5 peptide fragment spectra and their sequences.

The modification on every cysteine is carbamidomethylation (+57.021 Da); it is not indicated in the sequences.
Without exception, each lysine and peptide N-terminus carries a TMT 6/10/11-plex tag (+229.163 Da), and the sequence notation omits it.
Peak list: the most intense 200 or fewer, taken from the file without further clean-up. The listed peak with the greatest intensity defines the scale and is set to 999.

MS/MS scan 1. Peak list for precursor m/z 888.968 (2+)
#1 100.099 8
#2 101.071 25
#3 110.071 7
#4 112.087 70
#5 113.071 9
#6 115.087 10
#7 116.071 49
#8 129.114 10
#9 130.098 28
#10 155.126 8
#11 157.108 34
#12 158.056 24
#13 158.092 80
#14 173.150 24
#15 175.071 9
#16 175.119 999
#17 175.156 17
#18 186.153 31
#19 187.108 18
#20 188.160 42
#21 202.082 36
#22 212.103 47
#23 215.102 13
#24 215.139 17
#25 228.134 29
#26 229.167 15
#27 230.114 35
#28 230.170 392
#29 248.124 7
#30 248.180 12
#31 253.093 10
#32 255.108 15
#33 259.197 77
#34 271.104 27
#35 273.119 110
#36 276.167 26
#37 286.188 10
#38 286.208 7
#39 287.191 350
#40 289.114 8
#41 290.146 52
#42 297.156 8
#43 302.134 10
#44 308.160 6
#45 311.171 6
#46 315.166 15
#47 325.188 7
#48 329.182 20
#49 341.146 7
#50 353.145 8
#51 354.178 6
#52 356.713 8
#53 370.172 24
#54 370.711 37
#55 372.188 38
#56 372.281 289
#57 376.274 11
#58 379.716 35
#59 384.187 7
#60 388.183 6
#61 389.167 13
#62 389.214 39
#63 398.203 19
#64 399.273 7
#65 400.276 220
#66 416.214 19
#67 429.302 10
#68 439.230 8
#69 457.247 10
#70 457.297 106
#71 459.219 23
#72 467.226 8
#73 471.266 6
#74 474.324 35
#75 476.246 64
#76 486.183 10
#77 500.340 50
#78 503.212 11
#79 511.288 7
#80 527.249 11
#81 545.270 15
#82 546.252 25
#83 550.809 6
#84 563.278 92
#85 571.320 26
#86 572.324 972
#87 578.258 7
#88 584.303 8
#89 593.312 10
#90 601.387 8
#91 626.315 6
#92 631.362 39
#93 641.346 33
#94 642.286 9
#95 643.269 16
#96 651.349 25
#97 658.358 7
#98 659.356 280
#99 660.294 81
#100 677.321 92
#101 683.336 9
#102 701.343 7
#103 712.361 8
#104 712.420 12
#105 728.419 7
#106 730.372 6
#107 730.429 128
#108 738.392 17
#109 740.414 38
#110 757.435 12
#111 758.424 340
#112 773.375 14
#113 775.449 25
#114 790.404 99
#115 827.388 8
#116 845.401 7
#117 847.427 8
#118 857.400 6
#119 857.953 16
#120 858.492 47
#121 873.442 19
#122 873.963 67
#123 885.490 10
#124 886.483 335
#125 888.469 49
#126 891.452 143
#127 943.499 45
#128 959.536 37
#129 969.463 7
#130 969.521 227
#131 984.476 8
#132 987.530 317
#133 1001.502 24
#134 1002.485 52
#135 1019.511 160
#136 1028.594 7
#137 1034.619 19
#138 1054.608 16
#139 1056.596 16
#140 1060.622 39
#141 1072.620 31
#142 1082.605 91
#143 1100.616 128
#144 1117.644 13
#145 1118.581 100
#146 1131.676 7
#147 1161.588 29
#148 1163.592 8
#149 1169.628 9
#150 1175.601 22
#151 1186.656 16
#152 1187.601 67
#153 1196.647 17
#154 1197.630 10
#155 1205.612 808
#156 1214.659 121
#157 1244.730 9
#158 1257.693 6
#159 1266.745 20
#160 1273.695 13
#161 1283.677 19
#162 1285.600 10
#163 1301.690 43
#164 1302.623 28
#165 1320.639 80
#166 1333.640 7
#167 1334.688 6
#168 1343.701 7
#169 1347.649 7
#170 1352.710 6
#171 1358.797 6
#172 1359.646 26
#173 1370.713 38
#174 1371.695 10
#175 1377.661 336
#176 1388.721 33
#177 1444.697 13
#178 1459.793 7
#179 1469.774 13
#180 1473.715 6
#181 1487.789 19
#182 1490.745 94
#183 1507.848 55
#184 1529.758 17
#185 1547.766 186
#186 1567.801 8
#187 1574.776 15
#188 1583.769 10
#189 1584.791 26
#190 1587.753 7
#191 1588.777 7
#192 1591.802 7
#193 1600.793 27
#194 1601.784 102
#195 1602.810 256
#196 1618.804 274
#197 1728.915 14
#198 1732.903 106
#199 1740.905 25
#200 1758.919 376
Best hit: GIGDSVQTLNSSVDR
Probability correct: 99%
Alternatives: none
Modifications: only the fixed ones
Intensity explained: 78%
Source protein: UPF0478 protein SAV1739 (SAV1739, Q99TC5)
Residues: 85-99
Order taken from the database: none
Peak annotations:
* 101.071 = Q immonium
* 112.087 = R-17 immonium
* 129.114 = R immonium
* 157.108 = y1-18
* 158.092 = y1-17
* 175.071 = SS internal
* 175.119 = y1
* 187.108 = SV internal
* 202.082 = NS internal
* 212.103 = QT-18 internal
* 215.102 = VD internal
* 215.139 = TL internal
* 228.134 = VQ internal
* 230.114 = QT internal
* 230.170 = tag ion
* 259.197 = a1
* 271.104 = NSS-18 internal
* 273.119 = y2-17
* 287.191 = b1
* 289.114 = NSS internal
* 290.146 = y2
* 297.156 = SVQ-18 internal
* 302.134 = DSV internal
* 311.171 = VQT-18 internal
* 315.166 = SVQ internal
* 329.182 = VQT internal
* 372.188 = y3-17
* 372.281 = a2
* 388.183 = NSSV internal
* 389.167 = SSVD internal
* 389.214 = y3
* 400.276 = b2
* 416.214 = SVQT internal
* 429.302 = a3
* 457.297 = b3
* 459.219 = y4-17
* 476.246 = y4
* 545.270 = y5-18
* 546.252 = y5-17
* 563.278 = y5
* 572.324 = b4
* 631.362 = a5
* 641.346 = b5-18
* 659.356 = b5
* 660.294 = y6-17
* 677.321 = y6
* 730.429 = a6
* 740.414 = b6-18
* 758.424 = b6
* 773.375 = y7-17
* 790.404 = y7
* 858.492 = a7
* 873.442 = y8-18
* 886.483 = b7
* 891.452 = y8
* 959.536 = a8
* 969.521 = b8-18
* 987.530 = b8
* 1001.502 = y9-18
* 1002.485 = y9-17
* 1019.511 = y9
* 1072.620 = a9
* 1082.605 = b9-18
* 1100.616 = b9
* 1118.581 = y10
* 1186.656 = a10
* 1187.601 = y11-18
* 1196.647 = b10-18
* 1197.630 = b10-17
* 1205.612 = y11
* 1214.659 = b10
* 1273.695 = a11
* 1283.677 = b11-18
* 1301.690 = b11
* 1302.623 = y12-18
* 1320.639 = y12
* 1359.646 = y13-18
* 1370.713 = b12-18
* 1371.695 = b12-17
* 1377.661 = y13
* 1388.721 = b12
* 1459.793 = a13
* 1469.774 = b13-18
* 1473.715 = y14-17
* 1487.789 = b13
* 1490.745 = y14
* 1602.810 = b14

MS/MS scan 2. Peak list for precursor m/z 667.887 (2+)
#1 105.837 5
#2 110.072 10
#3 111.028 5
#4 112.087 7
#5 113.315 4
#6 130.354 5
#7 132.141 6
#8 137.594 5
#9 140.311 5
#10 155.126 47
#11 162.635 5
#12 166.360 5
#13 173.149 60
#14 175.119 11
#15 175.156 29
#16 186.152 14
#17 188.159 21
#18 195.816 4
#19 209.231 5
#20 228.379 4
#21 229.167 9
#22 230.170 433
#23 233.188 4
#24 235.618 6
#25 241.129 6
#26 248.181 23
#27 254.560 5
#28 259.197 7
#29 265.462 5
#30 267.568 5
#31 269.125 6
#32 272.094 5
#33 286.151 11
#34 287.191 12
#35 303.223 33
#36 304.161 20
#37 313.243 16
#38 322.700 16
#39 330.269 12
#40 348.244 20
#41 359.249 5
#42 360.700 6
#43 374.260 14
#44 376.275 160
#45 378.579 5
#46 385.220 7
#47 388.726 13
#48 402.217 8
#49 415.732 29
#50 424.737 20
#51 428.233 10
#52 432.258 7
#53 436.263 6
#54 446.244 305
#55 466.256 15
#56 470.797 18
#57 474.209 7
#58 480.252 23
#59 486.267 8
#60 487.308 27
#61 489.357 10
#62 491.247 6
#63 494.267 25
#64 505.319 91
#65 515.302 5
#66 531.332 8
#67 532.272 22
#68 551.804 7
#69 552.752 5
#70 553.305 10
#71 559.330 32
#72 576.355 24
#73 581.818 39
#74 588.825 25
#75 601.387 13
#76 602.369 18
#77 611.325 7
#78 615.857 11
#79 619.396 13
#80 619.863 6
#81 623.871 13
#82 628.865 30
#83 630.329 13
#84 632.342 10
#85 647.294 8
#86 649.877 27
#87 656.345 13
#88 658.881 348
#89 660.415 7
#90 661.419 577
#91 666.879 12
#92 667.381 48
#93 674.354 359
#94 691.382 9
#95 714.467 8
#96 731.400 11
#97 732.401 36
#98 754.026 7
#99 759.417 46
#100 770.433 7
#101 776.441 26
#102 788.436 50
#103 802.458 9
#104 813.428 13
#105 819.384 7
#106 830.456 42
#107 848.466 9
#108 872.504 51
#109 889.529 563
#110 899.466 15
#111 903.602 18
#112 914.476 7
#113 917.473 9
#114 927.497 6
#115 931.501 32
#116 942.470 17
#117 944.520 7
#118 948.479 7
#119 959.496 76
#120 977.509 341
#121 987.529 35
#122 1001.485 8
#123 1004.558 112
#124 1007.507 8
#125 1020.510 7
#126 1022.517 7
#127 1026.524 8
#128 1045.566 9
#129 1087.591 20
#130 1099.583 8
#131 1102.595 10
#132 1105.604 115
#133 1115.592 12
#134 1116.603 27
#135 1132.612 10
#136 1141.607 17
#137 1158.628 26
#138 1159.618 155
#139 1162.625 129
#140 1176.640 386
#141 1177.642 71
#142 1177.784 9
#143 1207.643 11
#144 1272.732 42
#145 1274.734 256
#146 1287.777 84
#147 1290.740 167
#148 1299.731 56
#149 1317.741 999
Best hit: TDIDREK
Probability correct: 99%
Alternatives: none
Modifications: only the fixed ones
Intensity explained: 46%
Order taken from the database: none
Peak annotations:
* 112.087 = R-17 immonium
* 230.170 = tag ion
* 286.151 = RE internal
* 303.223 = a1
* 359.249 = y1-17
* 376.275 = y1
* 385.220 = IDR internal
* 388.726 = y4^2+
* 415.732 = b5^2+
* 428.233 = b2-18
* 436.263 = y5-18^2+
* 446.244 = b2
* 480.252 = b6^2+
* 487.308 = y2-18
* 494.267 = y6-17^2+
* 505.319 = y2
* 531.332 = a3
* 559.330 = b3
* 656.345 = b4-18
* 658.881 = precursor-18^2+
* 661.419 = y3
* 674.354 = b4
* 759.417 = y4-17
* 776.441 = y4
* 802.458 = a5
* 813.428 = b5-17
* 830.456 = b5
* 872.504 = y5-17
* 889.529 = y5
* 931.501 = a6
* 942.470 = b6-17
* 959.496 = b6
* 987.529 = y6-17
* 1004.558 = y6

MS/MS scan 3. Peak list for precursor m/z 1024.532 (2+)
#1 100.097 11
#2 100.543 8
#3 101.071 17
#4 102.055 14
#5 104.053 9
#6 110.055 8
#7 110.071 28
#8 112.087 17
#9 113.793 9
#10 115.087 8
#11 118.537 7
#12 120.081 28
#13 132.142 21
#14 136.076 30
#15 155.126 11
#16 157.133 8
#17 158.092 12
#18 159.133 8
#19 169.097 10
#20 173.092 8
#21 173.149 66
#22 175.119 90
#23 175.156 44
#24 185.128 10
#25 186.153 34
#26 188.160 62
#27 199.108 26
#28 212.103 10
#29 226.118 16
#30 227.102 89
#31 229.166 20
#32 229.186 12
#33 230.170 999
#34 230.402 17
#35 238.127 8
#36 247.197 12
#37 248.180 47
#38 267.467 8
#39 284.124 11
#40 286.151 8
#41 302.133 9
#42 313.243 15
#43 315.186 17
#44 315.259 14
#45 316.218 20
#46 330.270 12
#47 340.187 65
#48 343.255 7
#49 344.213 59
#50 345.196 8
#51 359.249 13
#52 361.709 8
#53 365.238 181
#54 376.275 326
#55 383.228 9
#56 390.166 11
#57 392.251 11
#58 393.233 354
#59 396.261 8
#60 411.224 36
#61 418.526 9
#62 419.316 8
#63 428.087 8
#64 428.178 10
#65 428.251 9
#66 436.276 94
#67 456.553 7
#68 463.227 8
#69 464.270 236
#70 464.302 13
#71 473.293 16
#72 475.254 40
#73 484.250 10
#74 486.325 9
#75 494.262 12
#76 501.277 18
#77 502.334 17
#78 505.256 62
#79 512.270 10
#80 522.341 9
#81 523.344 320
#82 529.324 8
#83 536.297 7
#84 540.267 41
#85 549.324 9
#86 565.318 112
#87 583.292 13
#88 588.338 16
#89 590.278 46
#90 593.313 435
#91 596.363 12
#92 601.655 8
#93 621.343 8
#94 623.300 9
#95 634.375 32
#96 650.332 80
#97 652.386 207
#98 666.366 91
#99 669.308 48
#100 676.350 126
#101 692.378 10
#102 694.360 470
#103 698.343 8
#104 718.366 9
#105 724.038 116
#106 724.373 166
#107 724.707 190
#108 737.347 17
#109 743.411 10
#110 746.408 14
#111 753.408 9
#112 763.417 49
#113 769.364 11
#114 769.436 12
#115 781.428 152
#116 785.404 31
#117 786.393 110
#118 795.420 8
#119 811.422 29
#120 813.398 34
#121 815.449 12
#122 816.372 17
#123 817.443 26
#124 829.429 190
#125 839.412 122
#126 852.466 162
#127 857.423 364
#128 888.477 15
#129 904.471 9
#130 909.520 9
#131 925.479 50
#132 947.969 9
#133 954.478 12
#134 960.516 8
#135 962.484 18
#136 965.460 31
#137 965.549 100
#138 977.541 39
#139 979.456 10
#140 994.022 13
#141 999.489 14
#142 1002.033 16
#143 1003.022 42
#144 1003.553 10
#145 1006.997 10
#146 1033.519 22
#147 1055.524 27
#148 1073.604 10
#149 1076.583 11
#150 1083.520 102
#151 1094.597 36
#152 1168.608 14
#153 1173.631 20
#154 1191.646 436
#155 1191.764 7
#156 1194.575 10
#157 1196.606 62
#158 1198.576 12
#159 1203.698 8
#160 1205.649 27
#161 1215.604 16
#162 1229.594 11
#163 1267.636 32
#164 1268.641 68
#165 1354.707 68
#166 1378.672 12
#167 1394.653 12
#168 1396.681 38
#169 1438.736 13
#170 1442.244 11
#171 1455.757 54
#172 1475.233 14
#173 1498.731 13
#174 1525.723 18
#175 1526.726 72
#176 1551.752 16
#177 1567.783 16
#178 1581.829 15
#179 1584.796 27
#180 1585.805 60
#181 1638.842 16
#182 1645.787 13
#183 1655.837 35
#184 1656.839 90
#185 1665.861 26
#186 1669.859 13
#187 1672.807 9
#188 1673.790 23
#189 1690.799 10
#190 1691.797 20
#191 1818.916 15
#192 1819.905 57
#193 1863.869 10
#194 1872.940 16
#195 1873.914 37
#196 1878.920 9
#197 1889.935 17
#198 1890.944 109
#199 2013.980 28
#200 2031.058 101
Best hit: YAETYPELAEEFK
Probability correct: 99%
Alternatives: none
Modifications: only the fixed ones
Intensity explained: 65%
Source protein: Transketolase (tkt, P66962)
Residues: 317-329
Order taken from the database: none
Peak annotations:
* 102.055 = E immonium
* 120.081 = F immonium
* 136.076 = Y immonium
* 157.133 = LA-28 internal
* 185.128 = LA internal
* 199.108 = PE-28 internal
* 227.102 = PE internal
* 230.170 = tag ion
* 284.124 = AET-18 internal
* 302.133 = AET internal
* 340.187 = PEL internal
* 359.249 = y1-17
* 365.238 = a1
* 376.275 = y1
* 390.166 = YPE internal
* 393.233 = b1
* 411.224 = PELA internal
* 436.276 = a2
* 464.270 = b2
* 523.344 = y2
* 540.267 = PELAE internal
* 565.318 = a3
* 593.313 = b3
* 634.375 = y3-18
* 652.386 = y3
* 666.366 = a4
* 669.308 = PELAEE internal
* 676.350 = b4-18
* 694.360 = b4
* 763.417 = y4-18
* 781.428 = y4
* 829.429 = a5
* 839.412 = b5-18
* 852.466 = y5
* 857.423 = b5
* 954.478 = b6
* 965.549 = y6
* 1055.524 = a7
* 1076.583 = y7-18
* 1083.520 = b7
* 1094.597 = y7
* 1168.608 = a8
* 1173.631 = y8-18
* 1191.646 = y8
* 1196.606 = b8
* 1267.636 = b9
* 1354.707 = y9
* 1378.672 = b10-18
* 1396.681 = b10
* 1438.736 = y10-17
* 1455.757 = y10
* 1525.723 = b11
* 1567.783 = y11-17
* 1584.796 = y11
* 1655.837 = y12
* 1672.807 = b12

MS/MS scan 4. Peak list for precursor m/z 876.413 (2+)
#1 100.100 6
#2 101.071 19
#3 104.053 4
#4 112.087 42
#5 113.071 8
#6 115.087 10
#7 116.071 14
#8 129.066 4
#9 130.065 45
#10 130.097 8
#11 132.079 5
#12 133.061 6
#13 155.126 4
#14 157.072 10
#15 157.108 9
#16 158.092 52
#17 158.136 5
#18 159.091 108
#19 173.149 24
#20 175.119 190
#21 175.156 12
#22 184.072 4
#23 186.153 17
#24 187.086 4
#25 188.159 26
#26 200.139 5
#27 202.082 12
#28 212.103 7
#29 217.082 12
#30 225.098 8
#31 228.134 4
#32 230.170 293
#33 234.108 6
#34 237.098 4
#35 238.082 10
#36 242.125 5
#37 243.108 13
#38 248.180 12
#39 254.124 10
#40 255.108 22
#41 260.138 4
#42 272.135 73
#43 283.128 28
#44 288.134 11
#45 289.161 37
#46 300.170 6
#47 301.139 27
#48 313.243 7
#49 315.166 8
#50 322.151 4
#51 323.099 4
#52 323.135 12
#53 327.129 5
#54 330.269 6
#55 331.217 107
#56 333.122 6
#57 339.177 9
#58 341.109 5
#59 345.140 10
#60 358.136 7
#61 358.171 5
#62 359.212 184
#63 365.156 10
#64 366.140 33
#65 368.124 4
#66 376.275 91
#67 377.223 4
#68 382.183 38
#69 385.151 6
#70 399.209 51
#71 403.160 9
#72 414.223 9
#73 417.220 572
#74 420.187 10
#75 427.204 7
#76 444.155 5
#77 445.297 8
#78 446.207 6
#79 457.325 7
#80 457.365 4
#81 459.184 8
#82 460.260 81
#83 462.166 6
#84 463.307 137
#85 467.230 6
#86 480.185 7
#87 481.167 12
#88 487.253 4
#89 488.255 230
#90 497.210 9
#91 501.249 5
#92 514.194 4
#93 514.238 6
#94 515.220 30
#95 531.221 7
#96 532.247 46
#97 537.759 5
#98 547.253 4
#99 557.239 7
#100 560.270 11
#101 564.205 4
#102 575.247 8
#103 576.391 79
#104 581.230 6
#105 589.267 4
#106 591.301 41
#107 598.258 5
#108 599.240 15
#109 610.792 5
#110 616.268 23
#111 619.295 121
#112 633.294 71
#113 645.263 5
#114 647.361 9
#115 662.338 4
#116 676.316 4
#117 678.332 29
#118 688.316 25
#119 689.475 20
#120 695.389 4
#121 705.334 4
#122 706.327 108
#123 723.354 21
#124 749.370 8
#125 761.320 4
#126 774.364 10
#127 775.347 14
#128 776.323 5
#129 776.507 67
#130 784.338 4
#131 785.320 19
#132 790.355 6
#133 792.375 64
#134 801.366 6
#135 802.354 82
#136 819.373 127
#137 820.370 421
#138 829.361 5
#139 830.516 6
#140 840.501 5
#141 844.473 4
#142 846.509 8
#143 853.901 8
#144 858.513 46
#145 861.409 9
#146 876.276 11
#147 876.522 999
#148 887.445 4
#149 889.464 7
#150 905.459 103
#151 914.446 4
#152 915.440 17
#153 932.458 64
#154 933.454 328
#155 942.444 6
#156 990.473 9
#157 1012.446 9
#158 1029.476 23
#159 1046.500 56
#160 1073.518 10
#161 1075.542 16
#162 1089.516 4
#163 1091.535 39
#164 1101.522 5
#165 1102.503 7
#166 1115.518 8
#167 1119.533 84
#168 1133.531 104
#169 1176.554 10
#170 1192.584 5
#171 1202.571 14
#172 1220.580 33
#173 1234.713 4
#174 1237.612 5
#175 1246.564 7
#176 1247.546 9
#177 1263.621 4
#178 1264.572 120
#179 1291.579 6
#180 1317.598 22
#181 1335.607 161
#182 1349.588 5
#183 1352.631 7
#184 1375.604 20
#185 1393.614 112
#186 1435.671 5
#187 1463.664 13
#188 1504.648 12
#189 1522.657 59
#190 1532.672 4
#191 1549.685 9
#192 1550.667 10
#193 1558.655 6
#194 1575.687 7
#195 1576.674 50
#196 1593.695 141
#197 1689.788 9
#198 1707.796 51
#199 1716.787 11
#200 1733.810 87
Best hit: EEMSNIWTDQNR
Probability correct: 99%
Alternatives: none
Modifications: only the fixed ones
Intensity explained: 63%
Source protein: Adenylosuccinate lyase (purB, Q99SX9)
Residues: 8-19
Order taken from the database: none
Peak annotations:
* 101.071 = Q immonium
* 104.053 = M immonium
* 112.087 = R-17 immonium
* 157.108 = y1-18
* 158.092 = y1-17
* 159.091 = W immonium
* 175.119 = y1
* 184.072 = SN-18 internal
* 200.139 = NI-28 internal
* 202.082 = SN internal
* 217.082 = TD internal
* 228.134 = NI internal
* 230.170 = tag ion
* 243.108 = QN internal
* 260.138 = WT-28 internal
* 272.135 = y2-17
* 288.134 = WT internal
* 289.161 = y2
* 300.170 = IW internal
* 315.166 = SNI internal
* 327.129 = TDQ-18 internal
* 331.217 = a1
* 333.122 = MSN internal
* 345.140 = TDQ internal
* 358.136 = DQN internal
* 359.212 = b1
* 385.151 = WTD-18 internal
* 399.209 = y3-18
* 403.160 = WTD internal
* 417.220 = y3
* 446.207 = MSNI internal
* 459.184 = TDQN internal
* 460.260 = a2
* 462.166 = EMSN internal
* 488.255 = b2
* 501.249 = SNIW internal
* 514.238 = y4-18
* 515.220 = y4-17
* 531.221 = WTDQ internal
* 532.247 = y4
* 591.301 = a3
* 616.268 = y5-17
* 619.295 = b3
* 633.294 = y5
* 678.332 = a4
* 688.316 = b4-18
* 706.327 = b4
* 792.375 = a5
* 801.366 = y6-18
* 802.354 = b5-18
* 819.373 = y6
* 820.370 = b5
* 905.459 = a6
* 914.446 = y7-18
* 915.440 = b6-18
* 932.458 = y7
* 933.454 = b6
* 1029.476 = y8-17
* 1046.500 = y8
* 1091.535 = a7
* 1101.522 = b7-18
* 1102.503 = b7-17
* 1115.518 = y9-18
* 1119.533 = b7
* 1133.531 = y9
* 1192.584 = a8
* 1202.571 = b8-18
* 1220.580 = b8
* 1246.564 = y10-18
* 1247.546 = y10-17
* 1264.572 = y10
* 1317.598 = b9-18
* 1335.607 = b9
* 1375.604 = y11-18
* 1393.614 = y11
* 1435.671 = a10
* 1463.664 = b10

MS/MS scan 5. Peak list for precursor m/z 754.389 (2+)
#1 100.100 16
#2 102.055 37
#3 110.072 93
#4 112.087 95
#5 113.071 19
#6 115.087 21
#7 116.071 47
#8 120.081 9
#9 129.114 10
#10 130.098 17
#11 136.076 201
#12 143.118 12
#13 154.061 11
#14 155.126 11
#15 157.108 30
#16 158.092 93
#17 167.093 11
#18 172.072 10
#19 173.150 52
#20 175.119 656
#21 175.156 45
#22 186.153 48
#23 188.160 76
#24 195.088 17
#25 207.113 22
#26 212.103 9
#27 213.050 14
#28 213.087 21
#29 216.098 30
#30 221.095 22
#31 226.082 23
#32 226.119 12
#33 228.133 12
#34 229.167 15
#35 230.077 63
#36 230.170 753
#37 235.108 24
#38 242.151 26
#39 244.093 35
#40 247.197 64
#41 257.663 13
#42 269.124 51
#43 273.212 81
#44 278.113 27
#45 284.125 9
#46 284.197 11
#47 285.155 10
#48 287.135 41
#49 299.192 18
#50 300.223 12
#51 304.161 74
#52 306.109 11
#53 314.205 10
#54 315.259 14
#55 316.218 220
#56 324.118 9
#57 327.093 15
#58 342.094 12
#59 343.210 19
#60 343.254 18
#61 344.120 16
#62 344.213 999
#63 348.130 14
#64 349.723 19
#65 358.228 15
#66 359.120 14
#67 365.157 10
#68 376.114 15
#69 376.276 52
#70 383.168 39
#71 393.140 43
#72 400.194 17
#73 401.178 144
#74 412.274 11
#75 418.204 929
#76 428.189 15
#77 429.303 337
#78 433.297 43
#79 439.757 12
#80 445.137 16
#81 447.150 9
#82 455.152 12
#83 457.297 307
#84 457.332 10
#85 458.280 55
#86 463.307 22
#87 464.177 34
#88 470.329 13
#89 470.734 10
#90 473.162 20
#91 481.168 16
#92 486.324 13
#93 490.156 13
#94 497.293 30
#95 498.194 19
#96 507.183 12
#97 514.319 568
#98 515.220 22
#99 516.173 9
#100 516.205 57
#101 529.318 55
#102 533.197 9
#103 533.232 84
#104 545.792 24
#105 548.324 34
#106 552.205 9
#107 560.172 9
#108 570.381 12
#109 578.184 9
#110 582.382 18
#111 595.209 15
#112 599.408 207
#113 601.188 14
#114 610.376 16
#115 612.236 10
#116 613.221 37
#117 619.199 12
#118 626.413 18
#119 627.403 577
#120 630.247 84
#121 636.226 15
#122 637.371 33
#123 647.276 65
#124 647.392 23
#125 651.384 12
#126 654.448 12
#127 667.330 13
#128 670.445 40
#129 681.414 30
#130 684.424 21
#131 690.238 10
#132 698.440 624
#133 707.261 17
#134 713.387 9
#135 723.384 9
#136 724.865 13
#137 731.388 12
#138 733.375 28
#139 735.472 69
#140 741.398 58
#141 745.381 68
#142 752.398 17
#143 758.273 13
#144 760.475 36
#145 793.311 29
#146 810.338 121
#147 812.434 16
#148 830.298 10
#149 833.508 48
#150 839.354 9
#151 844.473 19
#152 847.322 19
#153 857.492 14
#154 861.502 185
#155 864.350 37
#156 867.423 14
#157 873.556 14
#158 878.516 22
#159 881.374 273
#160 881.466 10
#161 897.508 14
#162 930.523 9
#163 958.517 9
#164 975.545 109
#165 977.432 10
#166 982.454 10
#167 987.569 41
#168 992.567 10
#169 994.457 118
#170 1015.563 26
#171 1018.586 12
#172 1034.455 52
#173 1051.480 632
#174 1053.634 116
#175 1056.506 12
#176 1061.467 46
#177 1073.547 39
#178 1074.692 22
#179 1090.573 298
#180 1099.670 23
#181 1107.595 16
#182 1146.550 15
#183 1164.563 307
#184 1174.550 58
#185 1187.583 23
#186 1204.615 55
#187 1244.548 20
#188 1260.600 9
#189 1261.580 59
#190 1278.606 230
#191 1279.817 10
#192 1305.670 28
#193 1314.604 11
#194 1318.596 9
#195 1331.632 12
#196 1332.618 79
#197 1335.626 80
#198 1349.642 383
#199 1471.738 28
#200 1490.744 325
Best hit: NIGIAYNDNER
Probability correct: 99%
Alternatives: none
Modifications: only the fixed ones
Intensity explained: 72%
Order taken from the database: none
Peak annotations:
* 102.055 = E immonium
* 112.087 = R-17 immonium
* 129.114 = R immonium
* 136.076 = Y immonium
* 157.108 = y1-18
* 158.092 = y1-17
* 175.119 = y1
* 207.113 = AY-28 internal
* 216.098 = NE-28 internal
* 226.082 = NE-18 internal
* 230.077 = ND internal
* 230.170 = tag ion
* 235.108 = AY internal
* 242.151 = GIA internal
* 244.093 = NE internal
* 278.113 = YN internal
* 284.197 = IGI internal
* 287.135 = y2-17
* 304.161 = y2
* 316.218 = a1
* 344.120 = NDN internal
* 344.213 = b1
* 359.120 = DNE internal
* 393.140 = YND internal
* 400.194 = y3-18
* 401.178 = y3-17
* 418.204 = y3
* 429.303 = a2
* 457.297 = b2
* 464.177 = AYND internal
* 473.162 = NDNE internal
* 486.324 = a3
* 497.293 = b3-17
* 507.183 = YNDN internal
* 514.319 = b3
* 515.220 = y4-18
* 516.205 = y4-17
* 533.232 = y4
* 599.408 = a4
* 610.376 = b4-17
* 627.403 = b4
* 630.247 = y5-17
* 647.276 = y5
* 670.445 = a5
* 681.414 = b5-17
* 698.440 = b5
* 745.381 = precursor-18^2+
* 793.311 = y6-17
* 810.338 = y6
* 833.508 = a6
* 844.473 = b6-17
* 861.502 = b6
* 864.350 = y7-17
* 881.374 = y7
* 958.517 = b7-17
* 975.545 = b7
* 977.432 = y8-17
* 994.457 = y8
* 1034.455 = y9-17
* 1051.480 = y9
* 1073.547 = b8-17
* 1090.573 = b8
* 1146.550 = y10-18
* 1164.563 = y10
* 1187.583 = b9-17
* 1204.615 = b9

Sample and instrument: Species sampled: Staphylococcus aureus. Digestion enzyme: trypsin. The measurements were made on Q Exactive.